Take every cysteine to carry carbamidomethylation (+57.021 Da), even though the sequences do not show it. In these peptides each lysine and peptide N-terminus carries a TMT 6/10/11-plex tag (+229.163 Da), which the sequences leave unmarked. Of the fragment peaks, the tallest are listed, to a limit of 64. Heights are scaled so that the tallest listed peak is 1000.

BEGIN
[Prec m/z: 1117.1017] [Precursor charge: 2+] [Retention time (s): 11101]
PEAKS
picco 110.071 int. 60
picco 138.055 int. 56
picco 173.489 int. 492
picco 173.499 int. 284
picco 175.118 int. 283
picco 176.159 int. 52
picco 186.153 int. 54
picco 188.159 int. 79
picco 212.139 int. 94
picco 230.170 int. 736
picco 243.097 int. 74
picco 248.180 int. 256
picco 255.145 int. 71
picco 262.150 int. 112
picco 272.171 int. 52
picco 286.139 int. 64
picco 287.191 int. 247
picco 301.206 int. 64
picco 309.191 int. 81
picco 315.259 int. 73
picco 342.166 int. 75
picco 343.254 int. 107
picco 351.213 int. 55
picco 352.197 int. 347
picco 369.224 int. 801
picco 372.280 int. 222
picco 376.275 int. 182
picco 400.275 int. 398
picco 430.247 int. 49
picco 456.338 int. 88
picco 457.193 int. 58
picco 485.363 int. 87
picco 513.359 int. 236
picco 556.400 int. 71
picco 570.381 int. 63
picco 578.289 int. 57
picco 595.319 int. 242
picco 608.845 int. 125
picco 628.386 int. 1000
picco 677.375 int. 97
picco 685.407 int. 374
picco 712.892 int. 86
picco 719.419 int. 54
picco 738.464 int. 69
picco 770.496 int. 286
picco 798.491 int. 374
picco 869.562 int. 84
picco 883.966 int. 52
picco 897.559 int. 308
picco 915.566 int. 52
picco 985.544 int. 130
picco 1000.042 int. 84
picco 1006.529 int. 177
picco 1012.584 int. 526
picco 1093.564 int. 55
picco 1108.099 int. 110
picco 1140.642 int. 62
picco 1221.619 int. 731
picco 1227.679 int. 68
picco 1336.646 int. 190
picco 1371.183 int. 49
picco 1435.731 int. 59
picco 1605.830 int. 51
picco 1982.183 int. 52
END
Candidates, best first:
* GLLDGLVN[Deamidated]GASPSAGVPEPPR - firm
Elemental formula: C95[13C]4H162N25[15N]O32; Monoisotopic mass: 2232.1953 Da; Matched intensity: 71%; Bond coverage: 14 of 20; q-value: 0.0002; Neutral mass: 2232.189 Da; Order not fixed by the main ion series: G9-A10, P12-V16, P17-E18
Peak assignments:
175.118	y1
272.171	y2
369.224	y3
595.319	y5
1006.529	y10
1093.564	y11
1221.619	y13
1336.646	y14
1605.830	y17
287.191	b1
400.275	b2
513.359	b3
628.386	b4
685.407	b5
798.491	b6
897.559	b7
1012.584	b8
1140.642	b10
1227.679	b11
255.145	y2-NH3
351.213	y3-H2O
352.197	y3-NH3
578.289	y5-NH3
372.280	a2
485.363	a3
770.496	a6
869.562	a7
1108.099	precursor-H2O++
286.139	LDG internal
230.170	intact tag

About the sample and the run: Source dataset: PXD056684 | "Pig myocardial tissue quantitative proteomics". The biological material was derived from Sus scrofa domesticus. Experimental condition: strain: Large White; material: myocardial tissue. The peptides come from proteins digested with trypsin. Fragmentation: HCD; instrument: Orbitrap Fusion.